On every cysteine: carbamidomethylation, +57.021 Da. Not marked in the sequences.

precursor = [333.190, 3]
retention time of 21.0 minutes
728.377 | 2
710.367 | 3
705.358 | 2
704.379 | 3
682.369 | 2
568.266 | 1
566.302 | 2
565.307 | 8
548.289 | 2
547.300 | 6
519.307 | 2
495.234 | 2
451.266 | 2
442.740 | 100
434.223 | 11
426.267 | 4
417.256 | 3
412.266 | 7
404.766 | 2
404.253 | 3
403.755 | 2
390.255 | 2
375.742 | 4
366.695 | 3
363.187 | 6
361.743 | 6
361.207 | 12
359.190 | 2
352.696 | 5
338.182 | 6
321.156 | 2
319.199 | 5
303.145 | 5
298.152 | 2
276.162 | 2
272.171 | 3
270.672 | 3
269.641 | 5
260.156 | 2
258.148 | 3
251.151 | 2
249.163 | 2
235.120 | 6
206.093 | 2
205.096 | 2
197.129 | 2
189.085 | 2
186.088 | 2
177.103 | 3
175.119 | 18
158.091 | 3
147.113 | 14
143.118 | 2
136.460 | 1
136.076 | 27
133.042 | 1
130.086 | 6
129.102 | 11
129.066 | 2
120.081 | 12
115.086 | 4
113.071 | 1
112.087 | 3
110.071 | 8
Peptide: IYRNLYR
Reliability: 0.99
Formula: C46H72N14O11 | Calculated mass: 996.5505 Da | Share of listed intensity explained: 54% | Measured neutral mass: 996.548 Da | Stretches of unproven order: none
What each peak is:
112.087 → immonium R-NH3
136.076 → immonium Y
158.091 → y1-NH3
175.119 → y1
249.163 → a2
321.156 → y2-NH3
338.182 → y2
352.696 → y5-NH3^2
361.207 → y5^2
434.223 → y6-NH3^2
442.740 → y6^2
451.266 → y3
547.300 → b4
565.307 → y4
704.379 → y5-NH3

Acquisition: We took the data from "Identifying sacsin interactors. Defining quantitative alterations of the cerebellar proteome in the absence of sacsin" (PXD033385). The study covers Homo sapiens and Mus musculus. Conditions of this sample: strain: C57BL/6; material: cerebellum; genotype: wild type; extract: whole tissue lysate (8 M urea); method: Orbitrap Exploris 480. Digestion of the proteins employed trypsin. The method of fragmentation was HCD.